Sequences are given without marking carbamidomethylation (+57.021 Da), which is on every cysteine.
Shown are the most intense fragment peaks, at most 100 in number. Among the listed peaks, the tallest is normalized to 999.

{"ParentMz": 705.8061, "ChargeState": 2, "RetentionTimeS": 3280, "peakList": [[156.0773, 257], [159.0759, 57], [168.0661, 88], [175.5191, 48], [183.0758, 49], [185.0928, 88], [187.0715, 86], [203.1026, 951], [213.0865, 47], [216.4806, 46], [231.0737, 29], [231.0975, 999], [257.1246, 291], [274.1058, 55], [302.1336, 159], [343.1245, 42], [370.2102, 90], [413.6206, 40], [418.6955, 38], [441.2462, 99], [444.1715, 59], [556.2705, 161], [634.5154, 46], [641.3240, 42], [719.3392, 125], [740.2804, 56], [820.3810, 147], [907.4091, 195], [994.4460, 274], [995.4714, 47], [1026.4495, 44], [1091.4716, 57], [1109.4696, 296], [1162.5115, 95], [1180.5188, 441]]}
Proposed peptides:
  TEADSSTYDALTH (prob. 99%)
PTMs: none
Calculated monoisotopic mass: 1409.5947 Da
Mass error: +2.1 ppm
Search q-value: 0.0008
Species: Ramazzottius varieornatus
Precursor neutral mass: 1409.598 Da
Matched peaks:
y1+	156.0773
y2+	257.1246
y3+	370.2102
y4+	441.2462
y5+	556.2705
y6+	719.3392
y7+	820.3810
y8+	907.4091
y9+	994.4460
y10+	1109.4696
y11+	1180.5188
b2+	231.0975
b3+	302.1336
y10-H2O+	1091.4716
y11-H2O+	1162.5115
b2-H2O+	213.0865
a2+	203.1026
internal AD-CO	159.0759
internal AD	187.0715
internal ADS	274.1058

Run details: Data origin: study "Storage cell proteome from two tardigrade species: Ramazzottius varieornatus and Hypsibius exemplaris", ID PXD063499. Species in the dataset: Ramazzottius varieornatus and Hypsibius exemplaris. The sample: material: storage cells; treatment: starved 48 h. The protein sample was treated with trypsin for digestion. Tandem mass spectra were obtained on Orbitrap Exploris 480 by means of HCD fragmentation.